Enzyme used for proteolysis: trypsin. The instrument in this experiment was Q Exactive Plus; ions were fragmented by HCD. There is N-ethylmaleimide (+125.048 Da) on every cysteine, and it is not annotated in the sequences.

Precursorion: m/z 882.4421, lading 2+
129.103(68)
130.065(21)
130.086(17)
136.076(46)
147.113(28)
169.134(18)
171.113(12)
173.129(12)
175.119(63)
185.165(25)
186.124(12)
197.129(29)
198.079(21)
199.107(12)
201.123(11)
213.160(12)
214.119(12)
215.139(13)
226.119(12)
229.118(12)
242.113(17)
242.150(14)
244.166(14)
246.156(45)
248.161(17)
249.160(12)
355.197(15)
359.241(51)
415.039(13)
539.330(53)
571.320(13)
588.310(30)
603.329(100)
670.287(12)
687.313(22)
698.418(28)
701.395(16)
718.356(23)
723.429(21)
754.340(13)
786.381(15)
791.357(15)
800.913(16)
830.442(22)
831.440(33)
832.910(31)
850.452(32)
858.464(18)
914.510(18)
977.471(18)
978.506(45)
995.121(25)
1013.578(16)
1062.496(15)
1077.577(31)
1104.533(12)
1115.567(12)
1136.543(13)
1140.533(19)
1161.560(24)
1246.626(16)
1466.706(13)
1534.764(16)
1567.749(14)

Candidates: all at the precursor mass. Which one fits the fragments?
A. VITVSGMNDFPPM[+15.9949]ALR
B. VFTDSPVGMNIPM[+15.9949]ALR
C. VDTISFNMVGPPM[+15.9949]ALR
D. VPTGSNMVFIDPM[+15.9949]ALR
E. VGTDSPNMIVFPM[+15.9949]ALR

VPTGSNMVFIDPM[+15.9949]ALR, candidate D. b and y ions matched: 6 for A, 6 for B, 5 for C, 15 for D and 5 for E.

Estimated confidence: 99%
Assigned peaks:
175.119 y1
359.241 y3
603.329 y5
718.356 y6
831.440 y7
978.506 y8
1077.577 y9
1466.706 y13
1567.749 y14
832.910 y15++
197.129 b2
355.197 b4
687.313 b7
786.381 b8
1161.560 b11
539.330 y5-CH4SO
914.510 y8-CH4SO
1013.578 y9-CH4SO
800.913 y15-CH4SO++
670.287 b7-NH3
169.134 a2
Looks chimeric with: VLDEEM[+15.9949]KEAFNNAYM[+15.9949]ELGGLGER [z=3] - b2 213.160, y6 588.310, y7 701.395, y8 830.442, y9 977.471, y10 1140.533